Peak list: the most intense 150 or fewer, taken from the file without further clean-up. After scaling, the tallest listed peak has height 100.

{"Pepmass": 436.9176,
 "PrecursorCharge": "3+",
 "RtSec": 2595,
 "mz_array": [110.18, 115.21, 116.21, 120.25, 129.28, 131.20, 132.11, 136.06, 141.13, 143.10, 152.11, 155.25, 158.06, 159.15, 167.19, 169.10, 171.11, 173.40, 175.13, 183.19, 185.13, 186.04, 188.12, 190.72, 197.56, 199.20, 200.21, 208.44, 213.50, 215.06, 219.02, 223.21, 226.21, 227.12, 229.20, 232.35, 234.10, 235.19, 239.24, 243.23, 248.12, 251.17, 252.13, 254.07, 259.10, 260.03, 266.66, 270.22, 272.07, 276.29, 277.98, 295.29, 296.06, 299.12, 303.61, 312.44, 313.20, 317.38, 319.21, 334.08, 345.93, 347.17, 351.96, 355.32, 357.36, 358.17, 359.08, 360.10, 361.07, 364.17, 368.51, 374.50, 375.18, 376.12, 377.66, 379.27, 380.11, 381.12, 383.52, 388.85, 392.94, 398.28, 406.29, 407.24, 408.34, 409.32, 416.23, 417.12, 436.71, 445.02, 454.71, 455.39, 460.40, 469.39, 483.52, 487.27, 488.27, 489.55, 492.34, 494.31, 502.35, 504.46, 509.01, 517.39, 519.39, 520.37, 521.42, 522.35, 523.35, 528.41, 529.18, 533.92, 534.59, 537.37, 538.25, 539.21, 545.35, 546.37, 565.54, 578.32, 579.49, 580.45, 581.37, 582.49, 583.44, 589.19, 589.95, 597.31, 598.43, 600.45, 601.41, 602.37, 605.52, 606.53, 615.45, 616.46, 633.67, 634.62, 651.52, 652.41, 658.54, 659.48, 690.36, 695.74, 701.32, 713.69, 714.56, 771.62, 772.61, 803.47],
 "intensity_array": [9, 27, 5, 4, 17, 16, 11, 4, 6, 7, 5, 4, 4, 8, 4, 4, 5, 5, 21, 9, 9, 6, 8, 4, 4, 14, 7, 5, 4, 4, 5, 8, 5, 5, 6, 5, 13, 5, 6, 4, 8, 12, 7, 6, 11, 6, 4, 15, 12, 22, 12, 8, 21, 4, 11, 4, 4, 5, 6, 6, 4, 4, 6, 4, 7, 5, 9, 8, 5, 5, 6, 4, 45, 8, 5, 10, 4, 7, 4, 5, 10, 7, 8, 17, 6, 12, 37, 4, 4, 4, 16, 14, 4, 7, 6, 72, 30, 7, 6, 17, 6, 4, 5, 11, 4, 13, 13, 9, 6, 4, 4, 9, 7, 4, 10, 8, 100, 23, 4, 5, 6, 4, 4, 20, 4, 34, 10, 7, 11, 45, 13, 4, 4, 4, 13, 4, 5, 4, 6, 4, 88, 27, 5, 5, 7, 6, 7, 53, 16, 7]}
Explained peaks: 175.13 [y1 +R], 276.29 [y2 +T], 375.18 [y3 +V], 545.35 [y5 +GL], 658.54 [y6 +L], 771.62 [y7 +L], 454.71 [y8²⁺ +H], 533.92 [y10²⁺ +GT], 115.21 [b2 +GG], 243.23 [b3 +Q], 538.25 [b6 +GTH], 517.39 [b11²⁺], 110.18 [imm. H], 376.12 [y3 isotope], 546.37 [y5 isotope], 659.48 [y6 isotope], 772.61 [y7 isotope]
Putative peptide: GGQGTHLLGLVTR
Estimated confidence: very high
Modified residues: none; Chemical formula: C56H97N19O17; Calculated monoisotopic mass: 1307.7310 Da; Error: -0.0 ppm; Bonds covered: 9 of 12; Protein: Adenosine kinase (BK022_13395, A0A1S1P509); Protein positions: 241-253; Observed mass: 1307.731 Da; Residues whose order the peaks leave open: G4-T5, G9-L10

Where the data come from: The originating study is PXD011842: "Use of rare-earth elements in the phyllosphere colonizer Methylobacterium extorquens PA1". The sample under study is from Methylorubrum extorquens PA1. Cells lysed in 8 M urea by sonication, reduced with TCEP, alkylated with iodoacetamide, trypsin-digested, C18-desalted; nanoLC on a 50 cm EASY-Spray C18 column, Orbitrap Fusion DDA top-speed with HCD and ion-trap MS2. Sample details: strain: PA1; material: bacterial cells. Proteins were cut into peptides with trypsin. Data were collected with HCD fragmentation on Orbitrap Fusion. Fragment m/z values are accurate only to about 0.5.